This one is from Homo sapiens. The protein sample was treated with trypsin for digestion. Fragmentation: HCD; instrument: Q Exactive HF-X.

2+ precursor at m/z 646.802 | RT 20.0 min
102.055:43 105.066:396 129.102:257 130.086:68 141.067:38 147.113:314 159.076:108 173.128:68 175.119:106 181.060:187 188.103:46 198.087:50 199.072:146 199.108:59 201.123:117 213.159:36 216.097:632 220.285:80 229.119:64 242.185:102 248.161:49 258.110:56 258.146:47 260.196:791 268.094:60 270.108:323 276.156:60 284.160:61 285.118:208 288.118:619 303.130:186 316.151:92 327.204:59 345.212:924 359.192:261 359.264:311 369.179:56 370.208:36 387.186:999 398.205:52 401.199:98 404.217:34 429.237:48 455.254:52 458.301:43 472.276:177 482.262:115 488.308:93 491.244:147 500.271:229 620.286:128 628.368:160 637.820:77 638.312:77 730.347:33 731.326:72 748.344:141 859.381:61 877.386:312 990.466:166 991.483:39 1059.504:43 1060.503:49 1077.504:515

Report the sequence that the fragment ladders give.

The neutral mass of the precursor (m/z 646.802, 2+) is 1291.589 Da.

y series, C-terminal end first, starting from the mass of water plus a proton (19.018):
y1 147.113: +128.095 = K
y2 276.156: +129.043 = E
y3 404.217: +128.061 = Q
y4 491.244: +87.027 = S
y5 620.286: +129.042 = E
y6 748.344: +128.058 = Q
y7 877.386: +129.042 = E
y8 990.466: +113.080 = L/I
y9 1077.504: +87.038 = S
From the end of the y ladder to the whole peptide (MH+): 215.09 = tentatively N + T, or Q + S, order unknown

From the N-terminus, the b series, with one proton (1.007) as its origin:
b2 216.097: +215.090 = tentatively N + T, or Q + S, order unknown
b3 303.130: +87.033 = S

Result: <gap 215.090>SLEQESQEK, incomplete where a mass is shown. Mass does not tell L from I, so L stands for either.

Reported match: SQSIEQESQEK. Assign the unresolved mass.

SQ weighs 215.091, for the gap of 215.090.
Peptide mass: 1291.589 Da (calculated).

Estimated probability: 0.99
Assignments: immonium E = 102.055 | y1-H2O = 129.102 | y1-NH3 = 130.086 | y1 = 147.113 | int. SI-CO = 173.128 | a2 = 188.103 | b2-H2O = 198.087 | b2-NH3 = 199.072 | int. SI = 201.123 | b2 = 216.097 | int. EQ = 258.110 | y2-H2O = 258.146 | y2 = 276.156 | b3-H2O = 285.118 | b3 = 303.130 | y3-NH3 = 387.186 | b4-H2O = 398.205 | y3 = 404.217 | y4 = 491.244 | y5 = 620.286 | y6-NH3 = 731.326 | y6 = 748.344 | y7-H2O = 859.381 | y7 = 877.386 | y8 = 990.466 | y9-H2O = 1059.504 | y9-H2O iso1 = 1060.503 | y9 = 1077.504